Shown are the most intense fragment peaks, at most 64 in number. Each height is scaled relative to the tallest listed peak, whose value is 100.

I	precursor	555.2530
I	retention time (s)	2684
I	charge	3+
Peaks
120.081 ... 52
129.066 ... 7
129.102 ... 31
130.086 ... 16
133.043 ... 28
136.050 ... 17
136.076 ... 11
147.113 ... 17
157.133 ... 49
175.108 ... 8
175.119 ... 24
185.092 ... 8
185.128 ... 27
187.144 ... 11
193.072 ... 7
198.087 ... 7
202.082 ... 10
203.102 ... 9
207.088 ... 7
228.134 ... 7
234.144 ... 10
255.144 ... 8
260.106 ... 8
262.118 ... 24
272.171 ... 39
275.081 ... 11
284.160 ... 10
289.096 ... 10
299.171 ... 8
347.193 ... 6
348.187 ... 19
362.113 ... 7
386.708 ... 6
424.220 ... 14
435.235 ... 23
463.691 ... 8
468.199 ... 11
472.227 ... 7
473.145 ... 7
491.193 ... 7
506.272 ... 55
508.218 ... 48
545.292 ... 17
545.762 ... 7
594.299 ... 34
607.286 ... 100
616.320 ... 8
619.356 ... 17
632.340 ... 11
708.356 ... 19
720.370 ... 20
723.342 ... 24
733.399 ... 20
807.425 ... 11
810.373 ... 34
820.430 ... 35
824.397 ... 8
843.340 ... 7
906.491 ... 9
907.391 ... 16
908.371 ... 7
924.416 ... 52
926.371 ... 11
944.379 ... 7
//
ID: FNAH(+15.99)GDANTIVC(+57.02)NSK [moderate]
Precursor neutral mass: 1662.737 Da
Explained peaks:
147.113	y1+
234.144	y2+
348.187	y3+
508.218	y4+
607.286	y5+
720.370	y6+
262.118	b2+
843.340	b8+
944.379	b9+
129.102	y1-H2O+
130.086	y1-NH3+
491.193	y4-NH3+
468.199	b4-H2O+
926.371	b9-H2O+
463.691	b9-H2O++
362.113	C(+57.02)NS internal
120.081	immonium F
133.043	immonium C(cam)

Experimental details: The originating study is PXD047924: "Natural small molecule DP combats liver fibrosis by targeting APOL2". The specimen is from Homo sapiens. Conditions of this sample: strain: LX-2; material: hepatic stellate cells (live-cell labeling); comparison: 20 µM DP-PT probe versus 20 µM DP-PT probe plus 100 µM DP. Proteins were cut into peptides with trypsin. Which instrument and fragmentation? Q Exactive and HCD.